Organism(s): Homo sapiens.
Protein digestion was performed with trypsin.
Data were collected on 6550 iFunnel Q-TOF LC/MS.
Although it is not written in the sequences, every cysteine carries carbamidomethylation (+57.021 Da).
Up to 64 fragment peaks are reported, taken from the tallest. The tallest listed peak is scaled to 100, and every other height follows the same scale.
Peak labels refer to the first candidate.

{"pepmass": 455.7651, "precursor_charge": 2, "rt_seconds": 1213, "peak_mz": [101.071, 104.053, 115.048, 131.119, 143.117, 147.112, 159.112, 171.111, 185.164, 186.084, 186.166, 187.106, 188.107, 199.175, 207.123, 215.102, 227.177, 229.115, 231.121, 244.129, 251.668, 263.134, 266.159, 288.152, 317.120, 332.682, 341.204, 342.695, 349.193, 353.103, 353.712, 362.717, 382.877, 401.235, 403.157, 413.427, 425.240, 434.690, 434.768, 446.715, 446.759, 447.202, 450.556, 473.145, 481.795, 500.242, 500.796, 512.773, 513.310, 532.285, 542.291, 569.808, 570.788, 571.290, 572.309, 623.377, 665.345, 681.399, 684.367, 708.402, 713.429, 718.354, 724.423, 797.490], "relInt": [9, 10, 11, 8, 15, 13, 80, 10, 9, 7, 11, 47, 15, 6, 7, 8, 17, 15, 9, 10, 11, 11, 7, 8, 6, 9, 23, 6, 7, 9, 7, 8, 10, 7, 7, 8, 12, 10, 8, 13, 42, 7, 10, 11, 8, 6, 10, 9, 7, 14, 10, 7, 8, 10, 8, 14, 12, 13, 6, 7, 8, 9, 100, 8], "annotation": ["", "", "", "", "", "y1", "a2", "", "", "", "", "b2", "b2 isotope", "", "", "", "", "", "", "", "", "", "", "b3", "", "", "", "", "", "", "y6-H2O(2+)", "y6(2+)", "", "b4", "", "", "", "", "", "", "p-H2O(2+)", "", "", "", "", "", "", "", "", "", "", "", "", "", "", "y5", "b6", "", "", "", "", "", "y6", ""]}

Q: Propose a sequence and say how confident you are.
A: SVTLYTVK [fairly high, 95%]

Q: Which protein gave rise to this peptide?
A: Neurolysin, mitochondrial (NLN, Q9BYT8), residues 417 to 424.